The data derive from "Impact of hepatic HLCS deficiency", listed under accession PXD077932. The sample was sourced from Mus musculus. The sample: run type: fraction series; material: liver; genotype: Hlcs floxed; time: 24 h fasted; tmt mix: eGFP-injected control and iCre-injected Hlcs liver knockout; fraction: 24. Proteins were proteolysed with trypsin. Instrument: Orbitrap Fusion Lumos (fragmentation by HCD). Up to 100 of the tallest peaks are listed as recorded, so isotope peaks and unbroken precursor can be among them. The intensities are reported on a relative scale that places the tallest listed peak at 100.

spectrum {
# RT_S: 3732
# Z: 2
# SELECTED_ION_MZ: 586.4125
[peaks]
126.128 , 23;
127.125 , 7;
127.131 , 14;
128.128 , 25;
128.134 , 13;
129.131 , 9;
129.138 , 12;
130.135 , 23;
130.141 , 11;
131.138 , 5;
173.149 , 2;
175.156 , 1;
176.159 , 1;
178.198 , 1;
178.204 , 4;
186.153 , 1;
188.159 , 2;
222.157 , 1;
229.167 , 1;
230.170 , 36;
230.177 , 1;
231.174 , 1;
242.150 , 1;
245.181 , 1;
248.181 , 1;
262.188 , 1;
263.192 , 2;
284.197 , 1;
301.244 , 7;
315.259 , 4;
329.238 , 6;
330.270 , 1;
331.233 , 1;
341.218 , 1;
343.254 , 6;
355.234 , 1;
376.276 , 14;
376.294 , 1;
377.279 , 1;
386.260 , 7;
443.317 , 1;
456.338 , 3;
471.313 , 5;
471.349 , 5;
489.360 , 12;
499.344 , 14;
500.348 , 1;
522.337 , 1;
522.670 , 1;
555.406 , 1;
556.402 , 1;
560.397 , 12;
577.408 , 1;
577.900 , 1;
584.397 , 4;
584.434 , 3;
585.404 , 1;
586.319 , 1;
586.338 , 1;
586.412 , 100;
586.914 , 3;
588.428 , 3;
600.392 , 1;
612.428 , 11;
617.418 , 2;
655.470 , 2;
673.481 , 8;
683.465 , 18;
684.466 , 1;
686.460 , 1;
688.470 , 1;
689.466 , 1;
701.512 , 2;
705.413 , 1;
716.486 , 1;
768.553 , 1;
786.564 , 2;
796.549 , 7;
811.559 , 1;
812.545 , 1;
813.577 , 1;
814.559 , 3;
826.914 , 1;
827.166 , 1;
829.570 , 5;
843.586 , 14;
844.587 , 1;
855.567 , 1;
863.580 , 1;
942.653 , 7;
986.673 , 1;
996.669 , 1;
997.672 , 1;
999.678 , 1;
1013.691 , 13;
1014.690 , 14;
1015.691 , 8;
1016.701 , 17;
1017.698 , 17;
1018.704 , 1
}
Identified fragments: y1 +K[TMT6plex] = 376.276, y2 +L = 489.360, y3 +A = 560.397, y4 +I = 673.481, y5 +L = 786.564, y6 +G = 843.586, b1 +[TMT6plex]-V = 329.238, b2 +G = 386.260, b3 +L = 499.344, b4 +I = 612.428, b5 +A = 683.465, b6 +L = 796.549, y4-H2O = 655.470, a1 = 301.244, a3 = 471.349, a4 = 584.434, a6 = 768.553, precursor-H2O 2+ = 577.408, precursor-NH3 2+ = 577.900, precursor 2+ = 586.412, internal-GLI = 284.197, internal-GLIA = 355.234, tag ion = 230.170, reporter = 126.128, reporter = 127.125, reporter = 127.131, reporter = 128.128, reporter = 128.134, reporter = 129.131, reporter = 129.138, reporter = 130.135, reporter = 130.141, reporter = 131.138, tag ion isotope = 231.174, y1 isotope = 377.279, b3 isotope = 500.348, precursor 2+ isotope = 586.914, b5 isotope = 684.466, y6 isotope = 844.587
What it could be: {"[TMT6plex]-VGLIALK[TMT6plex]": "99%"}
Calculated mass: 1170.8106 Da
Mass error: -0.1 ppm
Cleavages seen: 6 of 6
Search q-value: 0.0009
From protein: Large ribosomal subunit protein uL3m (Mrpl3, Q99N95)
Probable second peptide in the scan: [TMT6plex]-IIAGLVK[TMT6plex] [z=2] - b2 = 456.338, b4 = 584.397, y3 = 588.428, y5 = 716.486, y6 = 829.570